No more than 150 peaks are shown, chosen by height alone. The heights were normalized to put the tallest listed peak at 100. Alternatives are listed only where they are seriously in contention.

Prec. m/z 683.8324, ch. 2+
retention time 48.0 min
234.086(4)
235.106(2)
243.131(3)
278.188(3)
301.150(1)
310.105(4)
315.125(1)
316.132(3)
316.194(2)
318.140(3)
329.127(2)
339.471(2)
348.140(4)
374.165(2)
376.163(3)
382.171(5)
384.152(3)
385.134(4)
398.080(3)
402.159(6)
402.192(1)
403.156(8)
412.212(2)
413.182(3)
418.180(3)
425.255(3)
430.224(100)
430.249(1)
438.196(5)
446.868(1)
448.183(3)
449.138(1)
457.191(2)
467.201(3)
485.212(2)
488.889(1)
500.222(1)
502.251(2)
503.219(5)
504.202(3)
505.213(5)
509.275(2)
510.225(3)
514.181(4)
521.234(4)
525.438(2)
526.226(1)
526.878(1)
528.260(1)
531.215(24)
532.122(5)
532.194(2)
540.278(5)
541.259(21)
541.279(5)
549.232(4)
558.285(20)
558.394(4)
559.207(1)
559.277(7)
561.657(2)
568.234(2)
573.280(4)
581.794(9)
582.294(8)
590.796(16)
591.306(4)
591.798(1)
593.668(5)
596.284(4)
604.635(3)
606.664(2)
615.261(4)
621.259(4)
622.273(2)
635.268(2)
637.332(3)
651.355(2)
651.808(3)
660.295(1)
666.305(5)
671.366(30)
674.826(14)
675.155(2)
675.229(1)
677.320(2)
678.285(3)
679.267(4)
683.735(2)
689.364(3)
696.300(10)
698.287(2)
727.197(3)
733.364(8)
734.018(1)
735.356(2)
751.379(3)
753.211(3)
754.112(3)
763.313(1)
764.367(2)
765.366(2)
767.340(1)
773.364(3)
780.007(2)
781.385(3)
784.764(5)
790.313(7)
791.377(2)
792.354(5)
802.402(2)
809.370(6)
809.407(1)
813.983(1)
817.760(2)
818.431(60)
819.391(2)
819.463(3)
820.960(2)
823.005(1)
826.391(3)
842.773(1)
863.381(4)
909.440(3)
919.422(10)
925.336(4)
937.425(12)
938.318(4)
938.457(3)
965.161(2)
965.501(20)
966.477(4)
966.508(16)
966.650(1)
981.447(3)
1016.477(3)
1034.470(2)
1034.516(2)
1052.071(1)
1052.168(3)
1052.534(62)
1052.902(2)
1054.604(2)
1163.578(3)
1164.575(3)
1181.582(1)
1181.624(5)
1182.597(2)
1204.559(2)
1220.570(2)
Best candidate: GEQSFFLQPGEK, very high
Modified residues: none
Calculated monoisotopic mass: 1365.6565 Da
Precursor mass error: -4.6 ppm
Bonds covered: 9 of 11
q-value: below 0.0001
Protein: Major vault protein (MVP, Q3SYU9)
Position in protein: 304-315
Organism: Bos taurus
Observed mass: 1365.650 Da
Order not shown by the fragments: G1-E2, G10-E11
Peaks accounted for:
mz,ion
235.106,internal SF
315.125,b3
374.165,a4
382.171,internal SFF
384.152,b4-H2O
385.134,b4-NH3
402.159,b4
412.212,y4-H2O
430.224,y4
521.234,a5
531.215,b5-H2O
532.194,b5-NH3
540.278,y5-H2O
541.259,y5-NH3
549.232,b5
558.285,y5
581.794,y10-H2O²⁺
582.294,y10-H2O²⁺ 13C
590.796,y10²⁺
671.366,y6
674.826,prec-H2O²⁺
678.285,b6-H2O
679.267,b6-NH3
696.300,b6
781.385,a7
791.377,b7-H2O
792.354,b7-NH3
809.370,b7
818.431,y7
909.440,a8
919.422,b8-H2O
937.425,b8
965.501,y8
966.508,y8 13C
1016.477,b9-H2O
1034.470,b9
1034.516,y9-H2O
1052.534,y9
1163.578,y10-NH3
1164.575,y10-NH3 13C
1220.570,b11

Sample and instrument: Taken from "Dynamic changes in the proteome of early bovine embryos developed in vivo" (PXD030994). The sample originates from Bos taurus. Protein digestion was performed with trypsin. Instrument | timsTOF Pro.